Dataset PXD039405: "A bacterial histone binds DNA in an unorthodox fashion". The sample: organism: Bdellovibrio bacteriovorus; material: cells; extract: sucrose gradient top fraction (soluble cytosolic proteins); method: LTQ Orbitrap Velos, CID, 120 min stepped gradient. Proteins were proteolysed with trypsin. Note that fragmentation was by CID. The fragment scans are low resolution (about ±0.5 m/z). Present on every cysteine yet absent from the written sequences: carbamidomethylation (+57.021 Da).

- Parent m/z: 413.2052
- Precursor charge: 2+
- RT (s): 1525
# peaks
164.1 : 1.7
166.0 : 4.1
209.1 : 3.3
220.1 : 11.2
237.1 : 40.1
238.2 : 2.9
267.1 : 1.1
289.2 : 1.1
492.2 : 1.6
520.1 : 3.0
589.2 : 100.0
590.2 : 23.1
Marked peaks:
209.1 → a2
220.1 → b2-NH3
237.1 → b2
520.1 → b5
589.2 → y5
590.2 → y5 isotope
Candidate sequences:
#1 VHPGEMR: near certain
Modified residues: none; Monoisotopic mass: 824.3963 Da; Precursor mass error: -0.6 ppm; Share of listed intensity explained: 94%; Bonds covered: 2 of 6; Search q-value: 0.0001; From protein: Aminopeptidase N (pepN, Q6MK88); Taxon: Bdellovibrio bacteriovorus